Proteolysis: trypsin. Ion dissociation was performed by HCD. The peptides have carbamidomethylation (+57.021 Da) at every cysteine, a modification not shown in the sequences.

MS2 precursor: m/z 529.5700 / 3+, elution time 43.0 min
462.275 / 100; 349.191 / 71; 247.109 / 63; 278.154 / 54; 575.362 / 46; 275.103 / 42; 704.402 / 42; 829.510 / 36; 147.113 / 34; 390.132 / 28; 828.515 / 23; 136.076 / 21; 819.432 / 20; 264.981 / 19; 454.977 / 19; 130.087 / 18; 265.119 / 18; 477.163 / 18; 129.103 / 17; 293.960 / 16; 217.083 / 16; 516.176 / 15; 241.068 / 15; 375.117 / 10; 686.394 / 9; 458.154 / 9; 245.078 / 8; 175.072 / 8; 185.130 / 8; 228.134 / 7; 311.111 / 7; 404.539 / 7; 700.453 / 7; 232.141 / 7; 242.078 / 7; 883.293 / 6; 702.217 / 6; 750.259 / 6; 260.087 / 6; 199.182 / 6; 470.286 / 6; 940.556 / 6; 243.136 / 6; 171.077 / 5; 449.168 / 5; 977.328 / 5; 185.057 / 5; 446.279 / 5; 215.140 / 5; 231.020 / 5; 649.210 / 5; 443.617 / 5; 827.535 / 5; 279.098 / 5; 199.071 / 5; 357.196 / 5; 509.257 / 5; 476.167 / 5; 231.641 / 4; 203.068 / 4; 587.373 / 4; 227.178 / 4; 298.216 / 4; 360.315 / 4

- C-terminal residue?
  The residue is lysine (K).

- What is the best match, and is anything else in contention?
  EYDSGDTDEIIAMK (99%)

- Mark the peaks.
  462.275 [y4], 349.191 [y3], 278.154 [y2], 575.362 [y5], 275.103 [b2-H2O], 704.402 [y6], 147.113 [y1], 390.132 [b3-H2O], 136.076 [imm. Y], 819.432 [y7], 130.087 [y1-NH3], 265.119 [a2], 477.163 [b4-H2O], 129.103 [y1-H2O], 217.083 [int(DT)], 375.117 [int(DSGD)], 686.394 [y6-H2O], 245.078 [int(DE)], 175.072 [int(DS-CO)], 185.130 [int(IA)], 242.078 [int(DSG-H2O)], 883.293 [b8], 750.259 [b7-H2O], 260.087 [int(DSG)], 199.182 [int(II-CO)], 243.136 [int(EI)], 185.057 [int(DS-H2O)], 215.140 [int(EI-CO)], 649.210 [b6-H2O], 279.098 [int(YD)], 199.071 [int(DT-H2O)], 509.257 [y9-H2O²⁺], 231.641 [y4²⁺], 203.068 [int(DS)], 227.178 [int(II)]

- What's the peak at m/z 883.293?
  Assignment for m/z 883.293: b8, i.e. the first 8 residues (EYDSGDTD), charge 1+.